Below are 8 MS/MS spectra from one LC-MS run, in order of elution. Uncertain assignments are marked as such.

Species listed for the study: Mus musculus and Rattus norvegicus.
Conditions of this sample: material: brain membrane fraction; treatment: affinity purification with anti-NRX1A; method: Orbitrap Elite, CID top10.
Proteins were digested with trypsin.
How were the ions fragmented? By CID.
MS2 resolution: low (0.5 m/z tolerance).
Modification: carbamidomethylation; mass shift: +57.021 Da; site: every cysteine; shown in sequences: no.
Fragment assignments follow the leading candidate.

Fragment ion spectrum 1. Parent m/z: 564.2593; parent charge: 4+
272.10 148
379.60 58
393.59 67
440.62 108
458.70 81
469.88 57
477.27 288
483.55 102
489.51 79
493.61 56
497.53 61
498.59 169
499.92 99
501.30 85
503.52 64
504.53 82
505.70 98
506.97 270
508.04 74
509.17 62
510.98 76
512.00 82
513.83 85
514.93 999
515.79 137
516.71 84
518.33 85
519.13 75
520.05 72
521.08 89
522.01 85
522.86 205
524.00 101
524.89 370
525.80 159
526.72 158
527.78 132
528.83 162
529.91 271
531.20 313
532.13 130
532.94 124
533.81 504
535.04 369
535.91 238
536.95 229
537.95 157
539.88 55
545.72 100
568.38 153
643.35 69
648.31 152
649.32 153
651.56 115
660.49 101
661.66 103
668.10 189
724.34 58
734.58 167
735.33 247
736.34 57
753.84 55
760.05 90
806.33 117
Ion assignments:
272.10	y2
499.92	b10++
568.38	b11++
648.31	y5
649.32	b7
660.49	b13++
724.34	b14++
734.58	y13++
735.33	y6
736.34	y6 iso1
760.05	b15++
806.33	y7
Proposed sequence: GGHGLVQHPDHPSQASSCEPR at M+1
Chance of being right: 99%
Monoisotopic mass: 2252.0141 Da
Bonds covered: 9 of 20
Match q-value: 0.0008
Taxon: Mus musculus

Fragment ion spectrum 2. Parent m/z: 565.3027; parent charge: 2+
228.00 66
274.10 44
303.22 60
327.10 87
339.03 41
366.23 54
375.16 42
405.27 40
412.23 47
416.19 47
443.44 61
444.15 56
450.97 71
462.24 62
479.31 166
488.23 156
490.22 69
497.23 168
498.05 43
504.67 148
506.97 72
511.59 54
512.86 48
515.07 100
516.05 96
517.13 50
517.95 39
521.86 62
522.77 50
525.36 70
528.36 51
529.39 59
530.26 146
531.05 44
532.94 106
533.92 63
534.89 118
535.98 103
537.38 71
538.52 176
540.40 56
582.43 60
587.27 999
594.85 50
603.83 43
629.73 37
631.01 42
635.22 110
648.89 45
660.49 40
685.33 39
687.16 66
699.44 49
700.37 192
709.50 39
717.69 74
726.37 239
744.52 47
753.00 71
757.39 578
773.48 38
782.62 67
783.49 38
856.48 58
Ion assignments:
274.10	b3
303.22	y2
412.23	b5-H2O
416.19	y3
515.07	y10++
530.26	y4
587.27	y5
700.37	y6
757.39	y7
856.48	y8
Proposed sequence: TGS(fo)VGIGNLQR
Chance of being right: 45%
Other contenders: (fo)-TGSVGIGNLQR - 25%; T(fo)GSVGIGNLQR - 15%

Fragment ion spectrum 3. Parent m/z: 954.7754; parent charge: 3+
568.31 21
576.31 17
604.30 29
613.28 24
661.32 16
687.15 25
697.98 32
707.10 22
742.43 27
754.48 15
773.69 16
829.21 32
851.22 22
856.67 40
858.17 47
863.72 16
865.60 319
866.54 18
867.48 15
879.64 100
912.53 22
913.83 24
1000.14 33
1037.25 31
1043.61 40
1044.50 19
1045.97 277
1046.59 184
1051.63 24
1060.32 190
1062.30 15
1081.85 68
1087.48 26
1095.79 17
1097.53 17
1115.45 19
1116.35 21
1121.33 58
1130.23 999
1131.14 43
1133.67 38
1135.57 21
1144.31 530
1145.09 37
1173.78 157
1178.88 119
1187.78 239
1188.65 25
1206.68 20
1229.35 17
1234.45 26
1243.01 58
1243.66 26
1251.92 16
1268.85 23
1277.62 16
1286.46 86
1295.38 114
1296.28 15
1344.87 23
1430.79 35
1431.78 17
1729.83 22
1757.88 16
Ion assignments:
604.30	b6
613.28	y5
697.98	y18+++
742.43	y6
856.67	y15-H2O++
865.60	y15++
1037.25	y18-H2O++
1043.61	y9
1044.50	y9 iso1
1045.97	y18++
1081.85	y19++
1130.23	y20++
1133.67	b11
1178.88	y21-H2O++
1187.78	y21++
1286.46	y23-H2O++ or y23-NH3++
1295.38	y23++
1430.79	y12
1431.78	y12 iso1
1729.83	y15
Proposed sequence: SSVSQS(fo)PAPTYPSDSHYTSLEQNVPR
Chance of being right: 45%
Other contenders: SSVS(fo)QSPAPTYPSDSHYTSLEQNVPR - 25%; (fo)-SSVSQSPAPTYPSDSHYTSLEQNVPR - 5%

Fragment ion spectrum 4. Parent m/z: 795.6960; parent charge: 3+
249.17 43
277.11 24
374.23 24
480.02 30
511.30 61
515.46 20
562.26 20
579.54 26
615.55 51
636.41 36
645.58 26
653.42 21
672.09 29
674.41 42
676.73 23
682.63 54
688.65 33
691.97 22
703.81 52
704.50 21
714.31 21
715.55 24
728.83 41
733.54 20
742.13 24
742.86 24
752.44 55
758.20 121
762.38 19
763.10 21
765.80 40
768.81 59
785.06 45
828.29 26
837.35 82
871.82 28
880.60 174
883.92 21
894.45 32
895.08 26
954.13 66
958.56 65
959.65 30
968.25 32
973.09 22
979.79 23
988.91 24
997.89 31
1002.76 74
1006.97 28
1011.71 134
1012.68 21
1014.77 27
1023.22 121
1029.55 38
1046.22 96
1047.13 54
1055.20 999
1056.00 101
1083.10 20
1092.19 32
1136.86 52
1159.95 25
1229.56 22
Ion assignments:
249.17	a2
277.11	b2
374.23	y3
511.30	y4
615.55	y11++
672.09	y12++
674.41	y5
742.86	b14++
758.20	y20+++
828.29	b7
837.35	y15++
880.60	y16++
954.13	y17++
958.56	y8
959.65	y8 iso1
1011.71	y18++
1029.55	y9
1046.22	y19-H2O++
1055.20	y19++
1229.56	y11
Proposed sequence: LYSS(fo)M(ox)SDTNLAEAGLNYHAQR
Chance of being right: 40%
Other contenders: LYSSM(ox)S(fo)DTNLAEAGLNYHAQR - 25%; LYS(fo)SM(ox)SDTNLAEAGLNYHAQR - 20%

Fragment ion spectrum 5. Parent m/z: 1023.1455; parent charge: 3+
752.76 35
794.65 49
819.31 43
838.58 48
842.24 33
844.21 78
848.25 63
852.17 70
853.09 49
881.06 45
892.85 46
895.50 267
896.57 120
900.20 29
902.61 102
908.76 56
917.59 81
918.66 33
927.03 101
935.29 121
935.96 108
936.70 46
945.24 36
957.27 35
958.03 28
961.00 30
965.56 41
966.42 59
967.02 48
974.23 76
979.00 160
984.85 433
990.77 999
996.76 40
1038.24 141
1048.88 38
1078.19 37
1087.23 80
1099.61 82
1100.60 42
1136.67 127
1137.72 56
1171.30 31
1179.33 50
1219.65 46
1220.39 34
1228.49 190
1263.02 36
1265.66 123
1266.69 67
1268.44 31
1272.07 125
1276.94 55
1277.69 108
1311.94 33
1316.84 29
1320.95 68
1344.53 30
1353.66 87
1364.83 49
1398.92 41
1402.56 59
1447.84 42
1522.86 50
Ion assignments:
838.58	y7
895.50	y8
896.57	y8 iso1
917.59	b16-H3PO4++
927.03	y17-H2O++
935.29	y24+++
935.96	y17++
966.42	b16++
974.23	b17-H3PO4++
990.77	prec-H3PO4+++
1038.24	b18-H3PO4++
1087.23	b18++
1099.61	b9-H3PO4
1100.60	b9-H3PO4 iso1
1136.67	y10
1137.72	y10 iso1
1228.49	y21++ or y22-H3PO4++
1265.66	y11
1266.69	y11 iso1
1272.07	y23-H3PO4++
1316.84	b24-H3PO4++
1353.66	y24-H3PO4++
1364.83	y12
1522.86	y14
Proposed sequence: TYYSPVYRS(ph)PNHGTVELQGSQTALYR
Chance of being right: 85%
Other contenders: TYYS(ph)PVYRSPNHGTVELQGSQTALYR - 10%
Monoisotopic mass: 3066.4237 Da
Bonds covered: 8 of 25

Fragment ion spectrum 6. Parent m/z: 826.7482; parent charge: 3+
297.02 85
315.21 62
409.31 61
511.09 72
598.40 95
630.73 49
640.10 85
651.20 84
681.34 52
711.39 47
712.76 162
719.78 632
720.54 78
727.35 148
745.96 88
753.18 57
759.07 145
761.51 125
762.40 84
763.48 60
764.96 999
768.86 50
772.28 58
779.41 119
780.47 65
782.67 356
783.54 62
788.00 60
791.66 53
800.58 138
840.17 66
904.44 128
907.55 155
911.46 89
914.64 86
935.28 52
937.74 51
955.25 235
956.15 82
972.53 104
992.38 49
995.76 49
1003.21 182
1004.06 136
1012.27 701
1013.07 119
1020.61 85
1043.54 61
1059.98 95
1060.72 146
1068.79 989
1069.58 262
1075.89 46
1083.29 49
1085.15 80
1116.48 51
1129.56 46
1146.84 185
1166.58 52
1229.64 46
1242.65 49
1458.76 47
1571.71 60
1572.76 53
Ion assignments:
315.21	a4
409.31	y3
511.09	y8++
640.10	y10++
651.20	y5
712.76	y17+++
745.96	y18+++
761.51	y6-H2O
764.96	y19+++
779.41	y6
780.47	y6 iso1
782.67	y12++
800.58	b8
840.17	y13++
904.44	y14++
907.55	y7
914.64	b16++
955.25	y15++
1003.21	y16-H2O++
1012.27	y16++
1020.61	y8
1068.79	y17++
1085.15	b19++
1146.84	y19++
1166.58	b20++
1458.76	b13
1571.71	b14
1572.76	b14 iso1
Proposed sequence: AN(deam)GVLNTEDREEEIKQIEVYK
Chance of being right: 80%
Other contenders: ANGVLN(deam)TEDREEEIKQIEVYK - 15%

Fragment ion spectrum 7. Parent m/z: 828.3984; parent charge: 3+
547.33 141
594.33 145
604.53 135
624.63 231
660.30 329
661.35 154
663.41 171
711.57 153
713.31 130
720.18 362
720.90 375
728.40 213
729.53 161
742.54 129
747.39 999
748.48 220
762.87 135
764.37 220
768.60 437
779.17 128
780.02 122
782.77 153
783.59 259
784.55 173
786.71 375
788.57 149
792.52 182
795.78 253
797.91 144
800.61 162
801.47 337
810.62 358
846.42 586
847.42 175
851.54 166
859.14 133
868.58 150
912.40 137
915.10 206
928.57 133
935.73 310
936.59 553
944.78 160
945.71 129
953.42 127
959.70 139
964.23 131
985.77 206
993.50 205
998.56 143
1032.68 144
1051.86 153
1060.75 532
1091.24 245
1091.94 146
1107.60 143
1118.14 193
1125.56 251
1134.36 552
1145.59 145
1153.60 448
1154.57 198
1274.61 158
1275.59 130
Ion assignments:
547.33	y5
594.33	b6
660.30	y6
661.35	y6 iso1
747.39	y7
748.48	y7 iso1
846.42	y8
847.42	y8 iso1
868.58	b15++
993.50	y9
998.56	b9
1060.75	y19++
1107.60	y10
1118.14	b20++
1134.36	y20++
1145.59	b10
1274.61	b11
1275.59	b11 iso1
Proposed sequence: TNFGSSKFEFETNM(ox)VSLEGLTK at M+1
Chance of being right: 99%
Monoisotopic mass: 2481.1734 Da
Bonds covered: 13 of 21
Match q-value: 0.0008

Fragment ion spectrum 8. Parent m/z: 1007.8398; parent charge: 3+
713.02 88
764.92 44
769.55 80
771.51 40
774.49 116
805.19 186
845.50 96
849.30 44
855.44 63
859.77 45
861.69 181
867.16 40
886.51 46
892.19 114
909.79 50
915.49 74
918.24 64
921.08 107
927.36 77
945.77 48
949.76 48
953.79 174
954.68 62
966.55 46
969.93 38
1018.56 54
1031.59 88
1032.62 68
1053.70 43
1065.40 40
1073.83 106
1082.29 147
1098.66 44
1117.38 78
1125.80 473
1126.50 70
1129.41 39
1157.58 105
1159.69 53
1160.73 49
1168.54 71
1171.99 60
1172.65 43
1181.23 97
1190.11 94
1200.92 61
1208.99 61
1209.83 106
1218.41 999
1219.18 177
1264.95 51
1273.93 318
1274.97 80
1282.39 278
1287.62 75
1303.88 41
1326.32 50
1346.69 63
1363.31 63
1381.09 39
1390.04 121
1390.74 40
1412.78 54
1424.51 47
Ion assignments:
771.51	b7
774.49	y7
845.50	y8
1018.56	y18++
1031.59	y9
1032.62	y9 iso1
1073.83	y19-H2O++
1125.80	y20++
1159.69	y10
1160.73	y10 iso1
1168.54	b11-H2O
1181.23	y21-H2O++
1190.11	y21++
1209.83	y22-H2O++
1218.41	y22++
1273.93	y23-H2O++
1346.69	y24++
1390.04	y25++
1412.78	b13
Proposed sequence: LESQQGQSQEALLALHQ(deam)QWAGTEAQLR
Chance of being right: 25%
Other contenders: LESQQGQSQEALLALHQQ(deam)WAGTEAQLR - 20%; LESQQGQSQEALLALHQQWAGTEAQLR at M+1 - 10%; LESQQGQSQ(deam)EALLALHQQWAGTEAQLR - 10%